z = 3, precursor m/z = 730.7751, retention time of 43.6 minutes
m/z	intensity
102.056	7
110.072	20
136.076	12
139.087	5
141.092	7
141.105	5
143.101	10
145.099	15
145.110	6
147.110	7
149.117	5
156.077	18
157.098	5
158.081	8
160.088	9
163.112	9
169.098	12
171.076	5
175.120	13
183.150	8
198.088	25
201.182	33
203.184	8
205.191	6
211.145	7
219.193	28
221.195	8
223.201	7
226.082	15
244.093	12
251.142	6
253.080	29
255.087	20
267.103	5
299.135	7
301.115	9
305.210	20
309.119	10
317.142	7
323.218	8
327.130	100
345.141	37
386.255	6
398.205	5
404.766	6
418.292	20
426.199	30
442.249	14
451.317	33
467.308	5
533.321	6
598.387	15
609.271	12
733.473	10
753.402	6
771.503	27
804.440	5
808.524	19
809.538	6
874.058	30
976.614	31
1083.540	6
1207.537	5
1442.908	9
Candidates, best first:
* [Acetyl]-SNTVPAIGK[iTRAQ8plex]PAPIFK[iTRAQ8plex] [0.99]
Modifications: acetylation on the N-terminus, an iTRAQ 8-plex tag on K9 and an iTRAQ 8-plex tag on K15 | Chemical formula: C88[13C]14H168N24[15N]2O26 | Precursor mass error: +0.1 ppm | Matched intensity: 42% | Protein match: thioredoxin-dependent peroxiredoxin (C7M84_012084, D0FH89) | Position in protein: 2-16 | Organism: Penaeus vannamei | Order not fixed by the main ion series: S1-N2, P5-I7, G8-K9, P10-A11, P12-I13
Labelled peaks: [(451.317, "y1+"), (598.387, "y2+"), (808.524, "y4+"), (404.766, "y4++"), (976.614, "y6+"), (733.473, "y8++"), (874.058, "y11++"), (244.093, "b2+"), (345.141, "b3+"), (226.082, "b2-H2O+"), (327.130, "b3-H2O+"), (426.199, "b4-H2O+"), (102.056, "a1+"), (317.142, "a3+"), (771.503, "internal PAIGK[iTRAQ8plex]")]

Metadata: The specimen is from Penaeus vannamei. Conditions of this sample: material: hepatopancreas; treatment: white spot syndrome virus infection; time: 12 h post infection. Cleaved with trypsin. Note that the instrument was Q Exactive HF.